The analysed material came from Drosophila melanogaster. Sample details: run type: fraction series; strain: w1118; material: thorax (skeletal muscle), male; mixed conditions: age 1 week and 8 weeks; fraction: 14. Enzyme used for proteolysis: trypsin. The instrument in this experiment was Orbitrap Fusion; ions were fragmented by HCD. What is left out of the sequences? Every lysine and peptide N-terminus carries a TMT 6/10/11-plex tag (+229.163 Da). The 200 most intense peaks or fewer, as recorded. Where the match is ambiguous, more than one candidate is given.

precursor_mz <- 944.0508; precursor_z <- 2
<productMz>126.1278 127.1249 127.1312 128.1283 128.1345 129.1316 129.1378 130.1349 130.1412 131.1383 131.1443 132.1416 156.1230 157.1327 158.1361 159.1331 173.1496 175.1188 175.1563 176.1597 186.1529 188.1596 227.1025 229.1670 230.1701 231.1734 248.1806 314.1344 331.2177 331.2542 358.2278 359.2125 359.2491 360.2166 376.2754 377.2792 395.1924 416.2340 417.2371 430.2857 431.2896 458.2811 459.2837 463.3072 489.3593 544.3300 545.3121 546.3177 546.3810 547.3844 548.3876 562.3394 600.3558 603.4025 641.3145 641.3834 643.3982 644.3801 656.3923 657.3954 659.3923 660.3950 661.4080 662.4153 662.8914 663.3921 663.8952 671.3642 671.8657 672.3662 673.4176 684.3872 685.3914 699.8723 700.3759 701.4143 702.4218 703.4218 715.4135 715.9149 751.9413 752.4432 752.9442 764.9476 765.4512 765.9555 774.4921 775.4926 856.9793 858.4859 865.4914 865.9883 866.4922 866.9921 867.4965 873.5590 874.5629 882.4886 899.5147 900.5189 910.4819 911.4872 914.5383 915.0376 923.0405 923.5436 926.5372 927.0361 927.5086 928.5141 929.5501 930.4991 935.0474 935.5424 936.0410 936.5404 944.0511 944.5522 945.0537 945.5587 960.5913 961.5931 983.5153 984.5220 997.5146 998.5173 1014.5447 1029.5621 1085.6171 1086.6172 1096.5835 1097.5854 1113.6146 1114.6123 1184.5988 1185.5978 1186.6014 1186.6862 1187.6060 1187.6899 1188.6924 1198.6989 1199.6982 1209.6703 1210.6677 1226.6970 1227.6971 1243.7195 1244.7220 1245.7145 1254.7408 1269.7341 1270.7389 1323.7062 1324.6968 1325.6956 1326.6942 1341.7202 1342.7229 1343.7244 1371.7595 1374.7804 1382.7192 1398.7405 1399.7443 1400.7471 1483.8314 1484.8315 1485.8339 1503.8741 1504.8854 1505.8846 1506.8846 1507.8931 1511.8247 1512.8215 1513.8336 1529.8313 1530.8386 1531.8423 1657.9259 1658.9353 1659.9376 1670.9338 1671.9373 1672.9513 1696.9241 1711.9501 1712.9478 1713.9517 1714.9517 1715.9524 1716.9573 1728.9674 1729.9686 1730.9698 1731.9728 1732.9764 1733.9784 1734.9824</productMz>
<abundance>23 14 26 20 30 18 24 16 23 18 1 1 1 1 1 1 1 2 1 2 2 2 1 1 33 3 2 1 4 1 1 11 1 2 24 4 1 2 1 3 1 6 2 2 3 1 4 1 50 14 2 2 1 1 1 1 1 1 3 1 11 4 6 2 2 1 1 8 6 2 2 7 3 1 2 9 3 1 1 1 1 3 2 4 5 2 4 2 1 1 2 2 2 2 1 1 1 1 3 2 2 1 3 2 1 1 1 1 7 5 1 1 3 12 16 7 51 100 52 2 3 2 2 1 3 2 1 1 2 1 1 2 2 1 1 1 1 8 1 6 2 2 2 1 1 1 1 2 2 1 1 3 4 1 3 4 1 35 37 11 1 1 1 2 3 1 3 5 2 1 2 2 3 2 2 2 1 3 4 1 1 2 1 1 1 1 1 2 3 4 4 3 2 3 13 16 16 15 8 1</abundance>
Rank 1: EVSRPESVIDGIK [99%]
Modified residues: only the fixed ones
Calculated mass: 1886.0879 Da
Error: -0.4 ppm
Bond coverage: 11 of 12
Protein match: Microtubule-associated protein futsch (futsch, Q9W596)
Position in protein: 1708-1720
Stretches of unproven order: P5-E6
Fragment annotation:
mz,ion
126.1278,tag reporter
127.1249,tag reporter
127.1312,tag reporter
128.1283,tag reporter
128.1345,tag reporter
129.1316,tag reporter
129.1378,tag reporter
130.1349,tag reporter
130.1412,tag reporter
131.1383,tag reporter
131.1443,tag reporter
132.1416,tag reporter M+1
227.1025,PE internal
230.1701,tag ion
231.1734,tag ion M+1
314.1344,PES internal
331.2177,a1
359.2125,b1
359.2491,y1-17
360.2166,b1 M+1
376.2754,y1
377.2792,y1 M+1
430.2857,a2
431.2896,a2 M+1
458.2811,b2
459.2837,b2 M+1
489.3593,y2
545.3121,b3
546.3177,b3 M+1
546.3810,y3
547.3844,y3 M+1
548.3876,y3 M+2
641.3145,PESVID internal
643.3982,y4-18
644.3801,y4-17
661.4080,y4
662.4153,y4 M+1
662.8914,y10-18^2+
663.3921,y10-18^2+ M+1
663.8952,y10-18^2+ M+2
671.3642,b10^2+
671.8657,b10^2+ M+1
672.3662,b10^2+ M+2
673.4176,a4
684.3872,b4-17
685.3914,b4-17 M+1
699.8723,b11^2+
700.3759,b11^2+ M+1
701.4143,b4
702.4218,b4 M+1
703.4218,b4 M+2
715.4135,y11^2+
715.9149,y11^2+ M+1
764.9476,y12^2+
765.4512,y12^2+ M+1
765.9555,y12^2+ M+2
774.4921,y5
775.4926,y5 M+1
873.5590,y6
874.5629,y6 M+1
899.5147,a6
900.5189,a6 M+1
910.4819,b6-17
911.4872,b6-17 M+1
927.5086,b6
928.5141,b6 M+1
935.0474,precursor-18^2+
935.5424,precursor-17^2+
936.0410,precursor-17^2+ M+1
936.5404,precursor-17^2+ M+2
944.0511,precursor^2+
944.5522,precursor^2+ M+1
945.0537,precursor^2+ M+2
945.5587,precursor^2+ M+3
960.5913,y7
961.5931,y7 M+1
997.5146,b7-17
998.5173,b7-17 M+1
1014.5447,b7
1085.6171,a8
1086.6172,a8 M+1
1096.5835,b8-17
1113.6146,b8
1114.6123,b8 M+1
1186.6862,y9
1187.6899,y9 M+1
1188.6924,y9 M+2
1198.6989,a9
1199.6982,a9 M+1
1209.6703,b9-17
1210.6677,b9-17 M+1
1226.6970,b9
1227.6971,b9 M+1
1323.7062,b10-18
1324.6968,b10-17
1325.6956,b10-17 M+1
1326.6942,b10-17 M+2
1341.7202,b10
1342.7229,b10 M+1
1343.7244,b10 M+2
1398.7405,b11
1399.7443,b11 M+1
1400.7471,b11 M+2
1483.8314,a12
1484.8315,a12 M+1
1485.8339,a12 M+2
1511.8247,b12
1512.8215,b12 M+1
1513.8336,b12 M+2